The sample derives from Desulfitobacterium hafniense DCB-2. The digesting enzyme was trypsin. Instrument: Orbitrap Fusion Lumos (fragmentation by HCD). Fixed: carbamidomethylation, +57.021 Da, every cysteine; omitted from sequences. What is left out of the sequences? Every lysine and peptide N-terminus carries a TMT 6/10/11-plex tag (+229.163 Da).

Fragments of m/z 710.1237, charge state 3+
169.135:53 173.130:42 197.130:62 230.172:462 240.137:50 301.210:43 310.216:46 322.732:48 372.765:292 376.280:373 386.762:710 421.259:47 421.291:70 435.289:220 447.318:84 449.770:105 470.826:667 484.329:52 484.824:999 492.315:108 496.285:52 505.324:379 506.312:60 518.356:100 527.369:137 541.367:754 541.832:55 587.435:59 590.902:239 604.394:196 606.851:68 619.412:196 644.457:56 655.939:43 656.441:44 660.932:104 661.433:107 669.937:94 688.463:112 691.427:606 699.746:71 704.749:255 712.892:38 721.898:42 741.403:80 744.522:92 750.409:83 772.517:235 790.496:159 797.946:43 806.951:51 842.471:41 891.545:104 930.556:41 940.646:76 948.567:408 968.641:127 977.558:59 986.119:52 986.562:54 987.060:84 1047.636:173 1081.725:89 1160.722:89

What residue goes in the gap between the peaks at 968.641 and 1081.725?
Between the peaks lies a gap of 113.084, matching leucine or isoleucine (L/I), for which the residue mass is 113.084.

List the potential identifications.
KGQPVLVGTVSVEK
Confidence: secure, 99%

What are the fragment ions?
376.280 -> y1, 505.324 -> y2, 604.394 -> y3, 691.427 -> y4, 790.496 -> y5, 891.545 -> y6, 948.567 -> y7, 1047.636 -> y8, 1160.722 -> y9, 587.435 -> b1, 644.457 -> b2, 322.732 -> b2(2+), 772.517 -> b3, 386.762 -> b3(2+), 435.289 -> b4(2+), 968.641 -> b5, 484.824 -> b5(2+), 1081.725 -> b6, 541.367 -> b6(2+), 590.902 -> b7(2+), 619.412 -> b8(2+), 669.937 -> b9(2+), 930.556 -> y7-18, 660.932 -> b9-18(2+), 744.522 -> a3, 940.646 -> a5, 169.135 -> internal PV-28, 197.130 -> internal PV, 310.216 -> internal PVL, 230.172 -> intact tag, 661.433 -> b9-18(2+) 13C